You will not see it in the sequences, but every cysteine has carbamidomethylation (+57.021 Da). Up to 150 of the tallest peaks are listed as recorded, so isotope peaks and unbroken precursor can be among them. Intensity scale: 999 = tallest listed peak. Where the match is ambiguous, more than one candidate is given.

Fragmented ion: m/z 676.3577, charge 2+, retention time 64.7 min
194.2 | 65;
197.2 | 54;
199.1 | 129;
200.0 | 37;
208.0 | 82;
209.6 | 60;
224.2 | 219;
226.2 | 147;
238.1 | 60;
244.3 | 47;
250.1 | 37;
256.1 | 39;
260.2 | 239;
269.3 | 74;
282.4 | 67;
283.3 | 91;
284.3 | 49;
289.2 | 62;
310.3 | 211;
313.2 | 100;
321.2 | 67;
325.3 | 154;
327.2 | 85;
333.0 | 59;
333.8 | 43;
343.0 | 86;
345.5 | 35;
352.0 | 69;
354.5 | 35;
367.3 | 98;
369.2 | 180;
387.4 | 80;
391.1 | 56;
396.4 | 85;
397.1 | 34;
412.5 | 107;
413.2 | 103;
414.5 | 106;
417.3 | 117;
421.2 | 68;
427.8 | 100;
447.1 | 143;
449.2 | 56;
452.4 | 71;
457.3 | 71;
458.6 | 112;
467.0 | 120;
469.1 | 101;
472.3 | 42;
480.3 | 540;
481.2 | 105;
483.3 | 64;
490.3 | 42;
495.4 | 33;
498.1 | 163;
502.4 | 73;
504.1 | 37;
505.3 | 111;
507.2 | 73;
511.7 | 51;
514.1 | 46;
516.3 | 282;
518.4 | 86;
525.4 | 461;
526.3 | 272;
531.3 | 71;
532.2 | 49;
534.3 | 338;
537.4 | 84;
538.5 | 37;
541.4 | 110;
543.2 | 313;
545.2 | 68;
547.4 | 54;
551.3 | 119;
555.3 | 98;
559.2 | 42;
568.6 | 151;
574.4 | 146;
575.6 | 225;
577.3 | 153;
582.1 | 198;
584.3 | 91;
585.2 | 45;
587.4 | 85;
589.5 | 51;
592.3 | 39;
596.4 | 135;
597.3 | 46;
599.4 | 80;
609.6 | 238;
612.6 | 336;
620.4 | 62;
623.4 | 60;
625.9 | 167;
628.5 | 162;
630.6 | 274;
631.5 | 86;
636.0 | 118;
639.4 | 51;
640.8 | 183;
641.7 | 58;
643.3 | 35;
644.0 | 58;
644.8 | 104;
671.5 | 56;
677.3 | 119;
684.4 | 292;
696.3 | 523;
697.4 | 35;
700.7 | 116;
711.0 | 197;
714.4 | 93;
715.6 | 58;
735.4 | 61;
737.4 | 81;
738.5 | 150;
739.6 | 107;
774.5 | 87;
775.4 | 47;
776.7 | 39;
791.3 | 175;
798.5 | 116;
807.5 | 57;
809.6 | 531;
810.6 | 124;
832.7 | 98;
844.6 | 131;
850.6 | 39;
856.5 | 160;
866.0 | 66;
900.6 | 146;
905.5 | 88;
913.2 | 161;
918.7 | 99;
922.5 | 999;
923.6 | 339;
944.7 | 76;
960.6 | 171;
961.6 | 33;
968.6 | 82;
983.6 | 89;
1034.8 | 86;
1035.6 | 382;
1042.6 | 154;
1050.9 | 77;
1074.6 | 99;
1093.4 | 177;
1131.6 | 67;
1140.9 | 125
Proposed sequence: [Acetyl]-SGDKLLSELGYK
Confidence: 98%
Lower-ranked matches: none in contention
PTMs: acetylation on the N-terminus
Molecular formula: C60H98N14O21
Theoretical neutral mass: 1350.7031 Da
Error: -1.7 ppm
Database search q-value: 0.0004
Source protein: Testis-specific serine/threonine-protein kinase 6 (TSSK6, F1S6Q0)
Taxon: Sus scrofa
Neutral mass: 1350.701 Da
Peaks accounted for:
310.3,y2
367.3,y3
480.3,y4
481.2,y4 isotope
525.4,b5-H2O
543.2,b5
609.6,y5
639.4,b6-NH3
696.3,y6
697.4,y6 isotope
809.6,y7
810.6,y7 isotope
922.5,y8
923.6,y8 isotope
968.6,b9-NH3
1042.6,b10

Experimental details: Origin (species): Sus scrofa domesticus. Recorded for this sample: strain: Pietrain; material: epididymal spermatozoa; health: mature fertile; fraction: gel band 19; extract: SDS extraction, SDS-PAGE in-gel tryptic digest. The protein sample was treated with trypsin for digestion. Instrument used: LTQ Orbitrap Velos. Fragmentation used: CID. Fragment m/z values are accurate only to about 0.5.